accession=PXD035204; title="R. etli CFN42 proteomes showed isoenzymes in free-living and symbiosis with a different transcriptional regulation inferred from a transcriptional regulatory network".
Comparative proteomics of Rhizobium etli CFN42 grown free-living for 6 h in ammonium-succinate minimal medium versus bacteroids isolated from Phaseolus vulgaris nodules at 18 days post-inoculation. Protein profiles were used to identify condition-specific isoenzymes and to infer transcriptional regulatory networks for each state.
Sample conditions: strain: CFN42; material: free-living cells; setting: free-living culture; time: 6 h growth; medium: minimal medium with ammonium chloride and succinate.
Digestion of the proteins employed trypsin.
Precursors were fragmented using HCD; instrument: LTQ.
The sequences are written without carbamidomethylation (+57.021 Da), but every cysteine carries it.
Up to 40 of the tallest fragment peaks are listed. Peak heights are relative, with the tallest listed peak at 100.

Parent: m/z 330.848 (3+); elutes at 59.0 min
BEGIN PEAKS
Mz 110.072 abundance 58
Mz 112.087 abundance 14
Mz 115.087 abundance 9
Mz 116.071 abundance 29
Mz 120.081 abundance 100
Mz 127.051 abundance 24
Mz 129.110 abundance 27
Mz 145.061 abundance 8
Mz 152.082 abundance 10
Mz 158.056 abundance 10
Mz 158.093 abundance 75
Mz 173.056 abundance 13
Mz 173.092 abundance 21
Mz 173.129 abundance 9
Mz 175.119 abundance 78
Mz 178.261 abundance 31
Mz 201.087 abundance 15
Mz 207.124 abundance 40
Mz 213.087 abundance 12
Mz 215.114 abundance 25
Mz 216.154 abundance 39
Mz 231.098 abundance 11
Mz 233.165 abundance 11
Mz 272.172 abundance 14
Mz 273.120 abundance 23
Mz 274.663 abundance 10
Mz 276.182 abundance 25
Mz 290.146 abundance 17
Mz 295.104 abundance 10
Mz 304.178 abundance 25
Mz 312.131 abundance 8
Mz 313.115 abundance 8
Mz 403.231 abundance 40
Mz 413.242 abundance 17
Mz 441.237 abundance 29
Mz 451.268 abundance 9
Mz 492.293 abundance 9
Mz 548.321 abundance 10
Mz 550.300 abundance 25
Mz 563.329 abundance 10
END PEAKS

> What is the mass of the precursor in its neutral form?
Evaluating 3 × (m/z − 1.00728) gives 989.522 Da.

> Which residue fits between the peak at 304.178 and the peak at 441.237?
The gap is 137.059, which matches histidine (H), residue mass 137.059.

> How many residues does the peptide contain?
It has 7 residues.

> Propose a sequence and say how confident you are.
1) RFHFLDR (prob. 99%)

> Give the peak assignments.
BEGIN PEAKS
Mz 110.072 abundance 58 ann imm. H
Mz 112.087 abundance 14 ann imm. R-NH3
Mz 115.087 abundance 9 ann ?
Mz 116.071 abundance 29 ann ?
Mz 120.081 abundance 100 ann imm. F
Mz 127.051 abundance 24 ann ?
Mz 129.110 abundance 27 ann ?
Mz 145.061 abundance 8 ann ?
Mz 152.082 abundance 10 ann ?
Mz 158.056 abundance 10 ann ?
Mz 158.093 abundance 75 ann y1-NH3
Mz 173.056 abundance 13 ann ?
Mz 173.092 abundance 21 ann ?
Mz 173.129 abundance 9 ann ?
Mz 175.119 abundance 78 ann y1
Mz 178.261 abundance 31 ann ?
Mz 201.087 abundance 15 ann ?
Mz 207.124 abundance 40 ann ?
Mz 213.087 abundance 12 ann ?
Mz 215.114 abundance 25 ann ?
Mz 216.154 abundance 39 ann ?
Mz 231.098 abundance 11 ann ?
Mz 233.165 abundance 11 ann ?
Mz 272.172 abundance 14 ann ?
Mz 273.120 abundance 23 ann y2-NH3
Mz 274.663 abundance 10 ann ?
Mz 276.182 abundance 25 ann a2
Mz 290.146 abundance 17 ann y2
Mz 295.104 abundance 10 ann ?
Mz 304.178 abundance 25 ann b2
Mz 312.131 abundance 8 ann ?
Mz 313.115 abundance 8 ann ?
Mz 403.231 abundance 40 ann y3
Mz 413.242 abundance 17 ann a3
Mz 441.237 abundance 29 ann b3
Mz 451.268 abundance 9 ann ?
Mz 492.293 abundance 9 ann ?
Mz 548.321 abundance 10 ann ?
Mz 550.300 abundance 25 ann y4
Mz 563.329 abundance 10 ann ?
END PEAKS

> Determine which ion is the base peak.
m/z 120.081 = imm. F; the immonium ion of phenylalanine.

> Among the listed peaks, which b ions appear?
b2 and b3.

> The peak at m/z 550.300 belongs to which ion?
The ion at m/z 550.300 is y4, corresponding to the last 4 residues (FLDR), charge 1+.